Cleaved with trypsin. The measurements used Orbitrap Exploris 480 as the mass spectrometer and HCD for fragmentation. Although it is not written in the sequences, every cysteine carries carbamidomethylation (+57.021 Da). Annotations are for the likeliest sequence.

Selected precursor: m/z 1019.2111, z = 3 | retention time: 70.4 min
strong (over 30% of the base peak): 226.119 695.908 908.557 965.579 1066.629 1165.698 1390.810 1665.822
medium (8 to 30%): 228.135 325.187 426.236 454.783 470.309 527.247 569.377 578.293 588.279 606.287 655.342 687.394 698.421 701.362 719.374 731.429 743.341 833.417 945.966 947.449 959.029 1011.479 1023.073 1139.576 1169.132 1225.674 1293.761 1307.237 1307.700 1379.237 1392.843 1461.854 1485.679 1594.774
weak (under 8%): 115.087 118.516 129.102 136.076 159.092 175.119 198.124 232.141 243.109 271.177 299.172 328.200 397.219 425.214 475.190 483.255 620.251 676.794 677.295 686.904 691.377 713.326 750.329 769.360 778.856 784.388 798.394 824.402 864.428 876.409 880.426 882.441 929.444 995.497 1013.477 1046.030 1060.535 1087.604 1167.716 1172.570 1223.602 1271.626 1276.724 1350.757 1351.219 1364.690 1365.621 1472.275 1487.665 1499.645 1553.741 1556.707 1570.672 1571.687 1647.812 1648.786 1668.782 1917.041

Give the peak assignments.
y1	175.119
y4	470.309
y5	569.377
y6	698.421
y8	908.557
y8++	454.783
y9	965.579
y10	1066.629
y11	1165.698
y12	1293.761
y13	1390.810
y13++	695.908
y14	1461.854
y14++	731.429
y18	1917.041
y18++	959.029
y19++	1023.073
y20++	1087.604
y21++	1169.132
y22++	1225.674
y25++	1379.237
b3	228.135
b4	299.172
b7	606.287
b8	719.374
b9	882.441
b10	1011.479
b11	1139.576
b13	1364.690
b15	1594.774
b16	1665.822
b16++	833.417
b18++	945.966
b19++	995.497
b20++	1046.030
y12-NH3	1276.724
y13-H2O++	686.904
y13-NH3++	687.394
b6-H2O	425.214
b7-H2O	588.279
b8-H2O	701.362
b9-H2O	864.428
b16-H2O	1647.812
b16-NH3	1648.786
b16-H2O++	824.402
a4	271.177
a7	578.293
a8	691.377
internal-PQ-CO	198.124
internal-PQ	226.119
internal-GGAG	243.109
internal-PQV	325.187
internal-PQVT	426.236
internal-EKPQ	483.255
internal-PQTEA	527.247
Imm-Y	136.076

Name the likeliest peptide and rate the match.
1. IGGAGSYIYEKPQTEAPQVTGPIEVPVVR - 99%

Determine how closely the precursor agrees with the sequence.
Against the calculated m/z of 1019.2081, the error is +2.9 ppm.